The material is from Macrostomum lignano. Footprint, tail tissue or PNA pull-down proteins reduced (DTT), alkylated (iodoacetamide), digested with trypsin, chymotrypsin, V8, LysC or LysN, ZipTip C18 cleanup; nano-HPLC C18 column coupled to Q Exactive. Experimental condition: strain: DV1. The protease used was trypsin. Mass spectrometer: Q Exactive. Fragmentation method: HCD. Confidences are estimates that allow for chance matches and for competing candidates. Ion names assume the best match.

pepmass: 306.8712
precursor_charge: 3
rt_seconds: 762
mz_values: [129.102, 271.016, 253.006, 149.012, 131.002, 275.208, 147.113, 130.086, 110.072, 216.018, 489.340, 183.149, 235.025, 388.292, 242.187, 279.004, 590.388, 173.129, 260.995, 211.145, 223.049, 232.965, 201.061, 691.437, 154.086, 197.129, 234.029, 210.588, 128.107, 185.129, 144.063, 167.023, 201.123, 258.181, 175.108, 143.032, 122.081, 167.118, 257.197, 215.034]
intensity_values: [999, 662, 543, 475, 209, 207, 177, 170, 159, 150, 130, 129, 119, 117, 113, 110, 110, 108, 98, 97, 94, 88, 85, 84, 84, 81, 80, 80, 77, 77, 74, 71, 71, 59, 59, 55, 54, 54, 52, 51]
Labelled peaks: 147.11: y_1, 275.21: y_2, 388.29: y_3, 489.34: y_4, 590.39: y_5, 691.44: y_6, 129.10: y_1-H2O, 130.09: y_1-NH3, 257.20: y_2-H2O, 258.18: y_2-NH3, 211.15: b_2-NH3
Leading candidate: KVTTTLKK
Reliability: 99%
Formula: C41H79N11O12
Monoisotopic mass: 917.5910 Da
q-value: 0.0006
Stretches of unproven order: K1-V2